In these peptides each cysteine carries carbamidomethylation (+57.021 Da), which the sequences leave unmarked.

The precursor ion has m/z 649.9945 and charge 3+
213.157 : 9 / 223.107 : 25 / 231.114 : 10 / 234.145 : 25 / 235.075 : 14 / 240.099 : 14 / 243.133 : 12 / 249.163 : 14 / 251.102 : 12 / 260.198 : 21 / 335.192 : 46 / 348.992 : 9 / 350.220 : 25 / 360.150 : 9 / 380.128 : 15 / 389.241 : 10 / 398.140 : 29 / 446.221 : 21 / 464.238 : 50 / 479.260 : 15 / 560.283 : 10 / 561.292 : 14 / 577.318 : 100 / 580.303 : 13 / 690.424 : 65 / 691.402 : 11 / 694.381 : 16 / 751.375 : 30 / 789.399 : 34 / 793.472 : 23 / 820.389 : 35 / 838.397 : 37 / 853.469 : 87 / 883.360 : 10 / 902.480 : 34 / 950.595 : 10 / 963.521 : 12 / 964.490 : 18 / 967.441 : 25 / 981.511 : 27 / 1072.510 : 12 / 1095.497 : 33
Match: VLHETGGGSEQYIIETSK, firm, 99%
Calculated monoisotopic mass: 1946.9585 Da; Error: +1.6 ppm; Matched intensity: 61%; Bonds covered: 12 of 17; From protein: DNA-directed RNA polymerase subunit beta' (rpoC2, B1XHW1); Observed mass: 1946.962 Da; Order not fixed by the main ion series: V1-L2, Y12-I13, S17-K18
Identified fragments:
| m/z | ion |
|---|---|
| 234.145 | y2 |
| 335.192 | y3 |
| 464.238 | y4 |
| 577.318 | y5 |
| 853.469 | y7 |
| 981.511 | y8 |
| 213.157 | b2 |
| 350.220 | b3 |
| 479.260 | b4 |
| 580.303 | b5 |
| 751.375 | b8 |
| 838.397 | b9 |
| 967.441 | b10 |
| 1095.497 | b11 |
| 446.221 | y4-H2O |
| 560.283 | y5-NH3 |
| 963.521 | y8-H2O |
| 964.490 | y8-NH3 |
| 820.389 | b9-H2O |
| 243.133 | internal IE |

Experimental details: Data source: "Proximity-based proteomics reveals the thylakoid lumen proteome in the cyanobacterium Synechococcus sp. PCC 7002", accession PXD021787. The study covers Synechococcus sp. and Picosynechococcus sp. PCC 7002. Recorded for this sample: strain: PCC 7002; material: cells; medium: A+ medium, 37 °C, continuous light; treatment: biotin-phenol 2.5 mM 30 min then H2O2 10 mM 1 min (APEX2 labelling); extract: streptavidin enrichment of biotinylated proteins, on-bead trypsin digest. Digested with trypsin. The experiment used Q Exactive HF-X as its mass spectrometer. The peak lists were processed by MaxQuant, which moves fragments of known charge to their 1+ m/z.